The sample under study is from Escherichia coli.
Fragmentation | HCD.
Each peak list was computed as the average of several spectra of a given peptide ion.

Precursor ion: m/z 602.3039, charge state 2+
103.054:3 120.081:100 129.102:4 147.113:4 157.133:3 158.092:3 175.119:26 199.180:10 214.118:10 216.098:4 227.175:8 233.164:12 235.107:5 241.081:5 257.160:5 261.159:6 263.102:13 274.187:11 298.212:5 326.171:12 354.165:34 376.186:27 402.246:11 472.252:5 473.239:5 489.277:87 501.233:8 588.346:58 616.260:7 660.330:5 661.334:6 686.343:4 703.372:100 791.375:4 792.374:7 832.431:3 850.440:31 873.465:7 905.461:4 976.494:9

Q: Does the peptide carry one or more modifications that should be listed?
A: Yes, it bears cyclisation to pyroglutamate on Q1.

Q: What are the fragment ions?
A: 120.081 is Imm-F | 158.092 is y1-NH3 | 175.119 is y1 | 216.098 is internal-SQ | 233.164 is internal-LF-CO | 235.107 is internal-FD-CO | 241.081 is b2 | 257.160 is y2-NH3 | 261.159 is internal-LF | 263.102 is internal-FD | 274.187 is y2 | 326.171 is a3 | 354.165 is b3 | 376.186 is internal-LFD | 402.246 is y3 | 472.252 is y4-NH3 | 473.239 is a4 | 489.277 is y4 | 501.233 is b4 | 588.346 is y5 | 616.260 is b5 | 686.343 is y6-NH3 | 703.372 is y6 | 832.431 is y7-H2O | 850.440 is y7

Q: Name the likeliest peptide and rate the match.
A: Q[Gln->pyro-Glu]ELFDVSQVR (near certain, 99%)

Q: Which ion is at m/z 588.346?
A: Peak m/z 588.346 -> y5: the last 5 residues (VSQVR), charge 1+.

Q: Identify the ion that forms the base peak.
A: Assignment for m/z 120.081: Imm-F, i.e. the immonium ion of phenylalanine.

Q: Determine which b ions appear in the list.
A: b2, b3, b4 and b5.

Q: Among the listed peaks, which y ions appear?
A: y1, y2, y3, y4, y5, y6 and y7.